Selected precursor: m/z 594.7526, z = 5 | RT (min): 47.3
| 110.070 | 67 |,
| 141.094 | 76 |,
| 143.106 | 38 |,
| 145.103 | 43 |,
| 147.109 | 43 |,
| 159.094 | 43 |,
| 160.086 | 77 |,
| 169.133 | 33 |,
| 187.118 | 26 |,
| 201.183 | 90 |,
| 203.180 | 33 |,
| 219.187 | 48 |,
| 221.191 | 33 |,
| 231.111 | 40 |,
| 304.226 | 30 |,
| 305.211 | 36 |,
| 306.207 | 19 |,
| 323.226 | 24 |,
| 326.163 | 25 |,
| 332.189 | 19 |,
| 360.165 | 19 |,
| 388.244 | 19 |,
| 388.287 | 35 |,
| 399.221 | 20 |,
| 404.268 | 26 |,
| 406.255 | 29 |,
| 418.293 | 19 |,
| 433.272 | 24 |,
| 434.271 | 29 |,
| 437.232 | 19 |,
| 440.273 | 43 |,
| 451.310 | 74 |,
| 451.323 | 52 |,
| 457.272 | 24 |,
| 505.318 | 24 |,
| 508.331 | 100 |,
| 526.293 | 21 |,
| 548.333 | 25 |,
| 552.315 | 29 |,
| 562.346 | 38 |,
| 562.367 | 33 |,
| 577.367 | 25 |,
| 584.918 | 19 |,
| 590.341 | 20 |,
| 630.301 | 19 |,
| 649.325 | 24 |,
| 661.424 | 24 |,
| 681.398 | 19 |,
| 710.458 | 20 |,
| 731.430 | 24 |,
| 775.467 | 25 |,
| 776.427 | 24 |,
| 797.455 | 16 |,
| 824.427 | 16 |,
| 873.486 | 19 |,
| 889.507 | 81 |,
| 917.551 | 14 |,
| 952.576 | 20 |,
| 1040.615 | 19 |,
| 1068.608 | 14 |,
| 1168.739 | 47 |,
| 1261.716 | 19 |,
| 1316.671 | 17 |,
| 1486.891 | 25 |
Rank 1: [+304.2054]-TVGVNNPVFLLDEVDK[+304.2054]LGK[+304.2054]
Match probability: 0.90
Mods: an iTRAQ 8-plex tag on the N-terminus, an iTRAQ 8-plex tag on K16 and an iTRAQ 8-plex tag on K19; Chemical formula: C114[13C]21H225N32[15N]3O38; Calculated monoisotopic mass: 2968.7365 Da; Matched intensity: 21%; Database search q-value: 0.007; From protein: Lon protease homolog 2, peroxisomal (Lonp2, Q9DBN5); Location: 431-449; Observed mass: 2968.727 Da; Order not fixed by the main ion series: V2-G3, P7-V14, D15-L17
Identified fragments: 305.211 is intact tag; 406.255 is b1; 451.323 is y1; 508.331 is y2; 562.346 is b3; 661.424 is b4; 775.467 is b5; 889.507 is b6; 1068.608 is b8-NH3; 1168.739 is y5

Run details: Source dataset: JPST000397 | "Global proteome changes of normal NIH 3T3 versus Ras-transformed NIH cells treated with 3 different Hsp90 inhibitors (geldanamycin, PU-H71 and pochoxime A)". The analysed material came from Mus musculus. Sample conditions: material: cultured fibroblast cells; time: 24 h treatment; medium: DMEM with 10% fetal bovine serum; mixed in run: normal NIH-3T3 and Ras-transformed NIH-3T3 cells treated with vehicle (DMSO), geldanamycin, PU-H71 or pochoxime A. Digested with trypsin. Instrument of acquisition: TripleTOF 5600.